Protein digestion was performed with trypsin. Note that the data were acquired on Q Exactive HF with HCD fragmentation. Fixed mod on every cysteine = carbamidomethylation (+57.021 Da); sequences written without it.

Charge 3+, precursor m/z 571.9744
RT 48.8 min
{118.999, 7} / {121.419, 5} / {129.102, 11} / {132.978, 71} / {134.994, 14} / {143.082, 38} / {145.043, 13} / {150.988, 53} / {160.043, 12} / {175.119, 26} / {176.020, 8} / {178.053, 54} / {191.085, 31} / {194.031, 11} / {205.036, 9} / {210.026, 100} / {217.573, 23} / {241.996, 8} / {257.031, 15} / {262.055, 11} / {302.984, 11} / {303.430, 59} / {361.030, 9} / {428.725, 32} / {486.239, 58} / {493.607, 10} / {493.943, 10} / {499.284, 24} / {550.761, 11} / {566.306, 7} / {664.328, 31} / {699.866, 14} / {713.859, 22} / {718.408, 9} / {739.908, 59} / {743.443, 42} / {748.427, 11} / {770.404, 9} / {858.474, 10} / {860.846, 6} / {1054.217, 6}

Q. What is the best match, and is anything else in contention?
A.
- SMPIRRDDEVQVIR (99%)

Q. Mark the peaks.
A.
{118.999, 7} ? / {121.419, 5} ? / {129.102, 11} ? / {132.978, 71} ? / {134.994, 14} ? / {143.082, 38} ? / {145.043, 13} ? / {150.988, 53} ? / {160.043, 12} ? / {175.119, 26} y1 / {176.020, 8} ? / {178.053, 54} ? / {191.085, 31} a2 / {194.031, 11} ? / {205.036, 9} ? / {210.026, 100} ? / {217.573, 23} ? / {241.996, 8} ? / {257.031, 15} ? / {262.055, 11} ? / {302.984, 11} ? / {303.430, 59} ? / {361.030, 9} ? / {428.725, 32} b7 2+ / {486.239, 58} b8 2+ / {493.607, 10} ? / {493.943, 10} ? / {499.284, 24} y12 3+ / {550.761, 11} b9 2+ / {566.306, 7} parent-NH3 3+ / {664.328, 31} b11 2+ / {699.866, 14} ? / {713.859, 22} b12 2+ / {718.408, 9} ? / {739.908, 59} y12-NH3 2+ / {743.443, 42} y6 / {748.427, 11} y12 2+ / {770.404, 9} b13 2+ / {858.474, 10} y7 / {860.846, 6} ? / {1054.217, 6} ?